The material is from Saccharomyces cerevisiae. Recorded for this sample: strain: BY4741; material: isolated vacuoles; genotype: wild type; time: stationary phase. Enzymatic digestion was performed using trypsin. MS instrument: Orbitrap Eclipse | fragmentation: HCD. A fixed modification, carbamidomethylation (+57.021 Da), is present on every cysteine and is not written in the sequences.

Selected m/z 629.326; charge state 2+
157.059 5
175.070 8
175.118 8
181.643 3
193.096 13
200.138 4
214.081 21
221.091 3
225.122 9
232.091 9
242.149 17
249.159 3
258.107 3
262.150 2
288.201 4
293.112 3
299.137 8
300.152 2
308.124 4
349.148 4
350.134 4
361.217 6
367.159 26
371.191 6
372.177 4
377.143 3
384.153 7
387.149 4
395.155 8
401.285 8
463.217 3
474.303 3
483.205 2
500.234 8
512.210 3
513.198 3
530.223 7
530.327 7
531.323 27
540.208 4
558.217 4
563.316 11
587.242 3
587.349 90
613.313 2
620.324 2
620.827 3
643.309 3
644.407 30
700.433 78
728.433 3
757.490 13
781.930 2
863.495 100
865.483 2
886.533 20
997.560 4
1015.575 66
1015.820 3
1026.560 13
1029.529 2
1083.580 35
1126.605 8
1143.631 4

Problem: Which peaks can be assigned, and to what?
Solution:
- b2-H2O, 157.059
- b2, 175.070
- y1, 175.118
- internal-GY-CO, 193.096
- b3-H2O, 214.081
- internal-GY, 221.091
- b3, 232.091
- y2, 288.201
- internal-LGE, 300.152
- internal-SGY, 308.124
- a4, 367.159
- b4-H2O, 377.143
- internal-GYY, 384.153
- b4, 395.155
- y3, 401.285
- internal-YLGE, 463.217
- a5, 530.223
- y4, 530.327
- b5-H2O, 540.208
- b5, 558.217
- y5, 587.349
- precursor-H2O++, 620.324
- precursor-H2O++ M+1, 620.827
- y6, 700.433
- y7, 863.495
- y8, 1026.560
- y9, 1083.580

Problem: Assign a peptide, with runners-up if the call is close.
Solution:
  SSGYYLGEILR: high, 99%